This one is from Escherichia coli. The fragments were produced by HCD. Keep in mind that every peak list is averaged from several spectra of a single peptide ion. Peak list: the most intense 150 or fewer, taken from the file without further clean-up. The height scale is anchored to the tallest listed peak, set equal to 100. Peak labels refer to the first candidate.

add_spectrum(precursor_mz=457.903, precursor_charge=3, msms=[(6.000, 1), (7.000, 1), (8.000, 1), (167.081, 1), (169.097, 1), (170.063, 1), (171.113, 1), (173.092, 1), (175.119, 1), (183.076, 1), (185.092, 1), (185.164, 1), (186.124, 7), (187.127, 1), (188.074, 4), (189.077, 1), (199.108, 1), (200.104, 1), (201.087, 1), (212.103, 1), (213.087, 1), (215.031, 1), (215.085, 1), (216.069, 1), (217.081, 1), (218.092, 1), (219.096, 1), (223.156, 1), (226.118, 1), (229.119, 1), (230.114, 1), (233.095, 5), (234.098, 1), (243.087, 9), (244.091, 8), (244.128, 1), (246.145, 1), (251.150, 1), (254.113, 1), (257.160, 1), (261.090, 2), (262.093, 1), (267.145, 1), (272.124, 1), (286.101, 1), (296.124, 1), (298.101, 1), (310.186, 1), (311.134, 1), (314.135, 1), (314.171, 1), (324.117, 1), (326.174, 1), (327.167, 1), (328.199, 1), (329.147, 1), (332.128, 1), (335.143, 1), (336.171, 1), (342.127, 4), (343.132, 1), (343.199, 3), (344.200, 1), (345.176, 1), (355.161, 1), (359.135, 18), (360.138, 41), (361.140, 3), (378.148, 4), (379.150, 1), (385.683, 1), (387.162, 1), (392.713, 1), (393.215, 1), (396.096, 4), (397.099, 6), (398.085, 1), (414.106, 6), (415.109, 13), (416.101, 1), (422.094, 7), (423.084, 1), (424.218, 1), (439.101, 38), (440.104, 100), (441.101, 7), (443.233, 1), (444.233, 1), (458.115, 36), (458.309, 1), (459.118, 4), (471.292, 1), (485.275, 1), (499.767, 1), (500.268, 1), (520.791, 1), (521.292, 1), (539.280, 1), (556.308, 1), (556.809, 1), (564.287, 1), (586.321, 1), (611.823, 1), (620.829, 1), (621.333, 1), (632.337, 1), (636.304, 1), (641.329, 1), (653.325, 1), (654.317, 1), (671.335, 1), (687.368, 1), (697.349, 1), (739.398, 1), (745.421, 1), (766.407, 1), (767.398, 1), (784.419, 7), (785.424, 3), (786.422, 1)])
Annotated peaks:
ion	m/z
y2-NH3	229.119
a2	233.095
a2 M+1	234.098
b2-H2O	243.087
y2	246.145
b2	261.090
b2 M+1	262.093
y3-NH3	326.174
b3	332.128
y3	343.199
y3 M+1	344.200
y7++	392.713
y7++ M+1	393.215
y4	471.292
y9++	485.275
y10++	520.791
y10++ M+1	521.292
y11++	556.308
y11++ M+1	556.809
y5	586.321
y12-H2O++	611.823
y12++	620.829
y12++ M+1	621.333
y6	687.368
y7-H2O	766.407
y7-NH3	767.398
y7	784.419
y7 M+1	785.424
y7 M+2	786.422
Proposed sequence: MEAAGKPTDKPNL, probability 90%
Formula: C58H98N16O20S | Calculated mass: 1370.6864 Da | Intensity explained: 10%